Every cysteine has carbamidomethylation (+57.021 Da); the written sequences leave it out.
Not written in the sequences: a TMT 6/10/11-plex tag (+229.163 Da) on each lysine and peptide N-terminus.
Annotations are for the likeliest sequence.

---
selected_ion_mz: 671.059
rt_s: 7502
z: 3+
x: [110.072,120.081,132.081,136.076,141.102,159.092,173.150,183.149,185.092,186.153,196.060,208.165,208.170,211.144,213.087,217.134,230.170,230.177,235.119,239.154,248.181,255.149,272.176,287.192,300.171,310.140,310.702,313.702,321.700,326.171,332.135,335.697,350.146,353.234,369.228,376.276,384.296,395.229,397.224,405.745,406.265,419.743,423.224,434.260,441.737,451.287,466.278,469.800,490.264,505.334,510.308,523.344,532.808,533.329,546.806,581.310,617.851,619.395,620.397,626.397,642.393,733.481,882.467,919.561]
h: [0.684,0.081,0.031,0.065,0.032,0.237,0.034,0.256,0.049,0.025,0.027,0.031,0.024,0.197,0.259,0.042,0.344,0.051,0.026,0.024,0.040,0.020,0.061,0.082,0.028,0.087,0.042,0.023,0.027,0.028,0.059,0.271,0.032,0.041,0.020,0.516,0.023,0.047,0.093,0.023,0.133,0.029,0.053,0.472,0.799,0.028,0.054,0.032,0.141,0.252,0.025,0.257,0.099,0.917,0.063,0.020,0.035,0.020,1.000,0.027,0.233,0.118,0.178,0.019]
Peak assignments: {"y1+": 376.276, "y2+": 523.344, "y3+": 620.397, "y3++": 310.702, "y4+": 733.481, "y5+": 919.561, "b1+": 287.192, "b2+": 434.260, "b3+": 533.329, "b4++": 335.697, "b6+": 882.467, "b6++": 441.737, "b7++": 490.264, "b8++": 546.806, "a2+": 406.265, "a3+": 505.334, "internal PL-CO": 183.149, "internal PD-CO": 185.092, "internal PL": 211.144, "internal PD": 213.087, "internal HP": 235.119, "internal LW-CO": 272.176, "internal LW": 300.171, "internal PDP": 310.140, "internal DPL": 326.171, "internal HPD": 350.146, "internal PLW": 397.224, "internal PDPL": 423.224, "internal PLWI": 510.308, "immonium H": 110.072, "immonium F": 120.081, "immonium W": 159.092, "intact tag": 230.170}
Candidates:
- GFVHPDPLWIPFK (99%)
Chemical formula: C95[13C]8H149N19[15N]2O20 | Intensity explained: 86% | Protein: Condensin complex subunit 1 (NCAPD2, Q15021) | Position in protein: 856-868 | Protein's organism: Homo sapiens | Observed mass: 2010.155 Da

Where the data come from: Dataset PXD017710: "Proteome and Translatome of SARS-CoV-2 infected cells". Sample from Homo sapiens. The sample: run type: fraction series; material: cells; fraction: 8. The digesting enzyme was trypsin. Instrument used: Q Exactive HF. Fragmentation used: HCD.